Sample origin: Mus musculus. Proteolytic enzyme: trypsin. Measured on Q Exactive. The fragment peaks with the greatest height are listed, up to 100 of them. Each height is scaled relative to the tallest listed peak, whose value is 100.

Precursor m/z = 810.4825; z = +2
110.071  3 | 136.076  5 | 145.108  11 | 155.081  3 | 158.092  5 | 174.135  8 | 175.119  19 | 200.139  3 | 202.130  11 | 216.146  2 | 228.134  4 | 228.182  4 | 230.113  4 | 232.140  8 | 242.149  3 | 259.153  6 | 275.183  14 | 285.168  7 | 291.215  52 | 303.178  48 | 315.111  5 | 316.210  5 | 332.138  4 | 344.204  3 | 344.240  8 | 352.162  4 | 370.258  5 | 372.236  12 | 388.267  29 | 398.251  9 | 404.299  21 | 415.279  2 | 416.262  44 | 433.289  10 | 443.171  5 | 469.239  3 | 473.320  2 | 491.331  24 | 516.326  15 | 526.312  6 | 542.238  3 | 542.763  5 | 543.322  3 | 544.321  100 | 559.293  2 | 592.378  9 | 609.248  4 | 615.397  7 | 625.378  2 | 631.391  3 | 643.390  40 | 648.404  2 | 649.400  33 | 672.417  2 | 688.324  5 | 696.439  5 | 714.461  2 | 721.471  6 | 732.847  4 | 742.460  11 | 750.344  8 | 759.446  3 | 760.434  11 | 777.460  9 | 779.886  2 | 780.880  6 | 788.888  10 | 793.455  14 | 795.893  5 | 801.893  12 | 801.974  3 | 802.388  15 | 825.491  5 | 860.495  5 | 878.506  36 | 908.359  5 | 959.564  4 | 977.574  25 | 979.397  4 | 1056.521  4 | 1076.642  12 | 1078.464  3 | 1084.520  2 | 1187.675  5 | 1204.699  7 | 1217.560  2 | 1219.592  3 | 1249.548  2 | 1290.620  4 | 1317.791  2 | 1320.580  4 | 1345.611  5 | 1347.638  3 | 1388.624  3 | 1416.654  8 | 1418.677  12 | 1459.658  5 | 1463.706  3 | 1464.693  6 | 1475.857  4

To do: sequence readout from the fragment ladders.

With a charge of 2+, the precursor at m/z 810.4825 amounts to 1618.950 Da as a neutral molecule.

Stepping through the y ions from the C-terminus, beginning from water plus a proton (19.018):
y1 291.215: +272.197 = K(+144.10)
y2 404.299: +113.084 = L/I
y3 491.331: +87.032 = S
y4 592.378: +101.047 = T
y5 649.400: +57.022 = G
y6 777.460: +128.060 = Q
y7 878.506: +101.046 = T
y8 977.574: +99.068 = V
y9 1076.642: +99.068 = V
y10 1204.699: +128.057 = Q
y11 1317.791: +113.092 = L/I
Mass difference, last y ion to MH+: 302.17 = maybe A + S, or G + T, after taking off the terminal +144.10; order not shown

We read the b series from the N-terminus, starting from a proton (1.007):
b1 202.130: +201.123 = G with the terminal +144.10
b2 303.178: +101.048 = T
b3 416.262: +113.084 = L/I
b4 544.321: +128.059 = Q
b5 643.390: +99.069 = V
b6 742.460: +99.070 = V

So the match is [iTRAQ4plex]-GTIQVVTQGTSLK[iTRAQ4plex], and its mass works out to 1618.950 Da. The ladders do not distinguish L from I.

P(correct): 99%
Assigned peaks: intact tag = 145.108; a1 = 174.135; QV-CO internal = 200.139; b1 = 202.130; QV internal = 228.134; TQ internal = 230.113; IQ internal = 242.149; a2 = 275.183; b2-H2O = 285.168; y1 = 291.215; b2 = 303.178; a3 = 388.267; b3-H2O = 398.251; y2 = 404.299; b3 = 416.262; y3-H2O = 473.320; y3 = 491.331; a4 = 516.326; b4-H2O = 526.312; b4 = 544.321; y4 = 592.378; a5 = 615.397; b5-H2O = 625.378; y5-H2O = 631.391; b5 = 643.390; y5 = 649.400; a6 = 714.461; b6 = 742.460; y6-H2O = 759.446; y6-NH3 = 760.434; y6 = 777.460; parent-NH3^2 = 801.974; b7-H2O = 825.491; y7-H2O = 860.495; y7 = 878.506; y8-H2O = 959.564; y8 = 977.574; y9 = 1076.642; y10-NH3 = 1187.675; y10 = 1204.699; y11 = 1317.791